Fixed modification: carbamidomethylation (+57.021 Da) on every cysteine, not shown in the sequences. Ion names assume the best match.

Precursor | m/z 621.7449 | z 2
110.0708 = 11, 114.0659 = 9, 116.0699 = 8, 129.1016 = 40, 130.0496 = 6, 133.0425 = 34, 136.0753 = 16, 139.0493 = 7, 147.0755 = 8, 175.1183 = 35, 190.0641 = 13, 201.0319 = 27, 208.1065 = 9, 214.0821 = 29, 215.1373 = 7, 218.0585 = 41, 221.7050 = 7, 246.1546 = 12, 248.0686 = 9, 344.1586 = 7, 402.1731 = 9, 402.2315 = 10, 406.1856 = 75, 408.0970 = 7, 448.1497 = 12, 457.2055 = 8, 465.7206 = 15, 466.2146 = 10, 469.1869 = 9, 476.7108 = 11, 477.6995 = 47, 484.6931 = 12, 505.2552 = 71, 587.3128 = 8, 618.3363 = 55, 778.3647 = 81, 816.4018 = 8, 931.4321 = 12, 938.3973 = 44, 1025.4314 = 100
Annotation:
mz,ion
175.1183,y(1)
246.1546,y(2)
406.1856,y(3)
505.2552,y(4)
618.3363,y(5)
778.3647,y(6)
938.3973,y(7)
1025.4314,y(8)
218.0585,b(2)
190.0641,a(2)
248.0686,internal CS
408.0970,internal CSC
133.0425,C(cam) immonium
Ranking:
  GCSCCLVCAR	99%
Monoisotopic mass: 1241.4774 Da
Error: -1.7 ppm
Intensity explained: 61%
Source protein: CCN family member 3 (CCN3, P48745)
Residues: 60-69
Species: Homo sapiens
Neutral mass: 1241.475 Da
Residues whose order the peaks leave open: G1-C2

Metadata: The sample is from Homo sapiens. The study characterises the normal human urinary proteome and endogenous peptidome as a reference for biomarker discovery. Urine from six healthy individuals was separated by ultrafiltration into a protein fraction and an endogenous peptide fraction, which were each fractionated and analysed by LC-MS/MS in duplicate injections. The sample: material: urine; clinical group: healthy; extract: protein fraction (ultrafiltration retentate, digested); fraction: fraction 3-5; method: LC-MS/MS, Q Exactive. Fragmentation method: HCD.